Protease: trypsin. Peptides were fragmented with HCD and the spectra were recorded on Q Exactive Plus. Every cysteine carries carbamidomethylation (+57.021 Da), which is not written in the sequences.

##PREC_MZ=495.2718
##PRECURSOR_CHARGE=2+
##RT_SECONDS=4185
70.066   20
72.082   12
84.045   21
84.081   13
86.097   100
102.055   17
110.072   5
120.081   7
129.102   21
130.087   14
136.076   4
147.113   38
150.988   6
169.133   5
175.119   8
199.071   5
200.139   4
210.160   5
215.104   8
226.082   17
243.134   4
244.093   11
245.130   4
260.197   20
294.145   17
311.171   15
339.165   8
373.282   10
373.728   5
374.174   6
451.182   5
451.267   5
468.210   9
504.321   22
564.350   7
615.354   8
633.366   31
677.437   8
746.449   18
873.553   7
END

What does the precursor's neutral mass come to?
988.529 Da, the result of (m/z minus 1.00728) times 2.

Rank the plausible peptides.
- ENIEMIIK (confident)

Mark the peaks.
mz,ion
147.113,y1
260.197,y2
373.282,y3
504.321,y4
633.366,y5
746.449,y6
373.728,y6^2
244.093,b2
129.102,y1-H2O
130.087,y1-NH3
615.354,y5-H2O
226.082,b2-H2O
339.165,b3-H2O
468.210,b4-H2O
102.055,a1
243.134,int(IE)
245.130,int(MI)
374.174,int(IEM)
84.045,Imm-E-H2O
84.081,Imm-K-NH3
86.097,Imm-L/I

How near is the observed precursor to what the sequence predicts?
Using the theoretical m/z of 495.2704, one obtains an error of +2.8 ppm.

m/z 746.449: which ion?
The peak at m/z 746.449 is assigned to y6, which represents the last 6 residues (IEMIIK), charge 1+.